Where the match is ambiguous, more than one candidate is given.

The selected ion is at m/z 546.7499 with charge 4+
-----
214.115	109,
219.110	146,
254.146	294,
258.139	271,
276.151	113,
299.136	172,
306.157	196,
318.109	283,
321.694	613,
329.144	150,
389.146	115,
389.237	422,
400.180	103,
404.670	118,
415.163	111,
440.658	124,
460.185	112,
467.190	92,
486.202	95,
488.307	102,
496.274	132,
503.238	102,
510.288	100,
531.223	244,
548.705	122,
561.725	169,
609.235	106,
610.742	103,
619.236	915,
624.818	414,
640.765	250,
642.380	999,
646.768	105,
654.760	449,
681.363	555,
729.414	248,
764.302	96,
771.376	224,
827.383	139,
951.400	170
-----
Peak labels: 276.151: y2; 389.237: y3; 488.307: y4; 642.380: y6; 321.694: y6^2; 729.414: y7; 827.383: y15^2; 214.115: b3; 460.185: b5; 531.223: b6; 318.109: internal AMD; 389.146: internal AAMD; 415.163: internal MDAP; 496.274: internal PGVLE
Interpretation: AAAMDAPVDLEDAFSPGVLEK, carrying a calcium ion in place of two protons (+37.947 Da) at an undetermined site
Confidence in the match: 40%
Observed mass: 2182.970 Da

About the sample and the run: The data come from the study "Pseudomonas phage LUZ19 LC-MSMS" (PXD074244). Taxon: Pseudomonas phage LUZ19. enzyme=trypsin. The instrument in this experiment was impact II.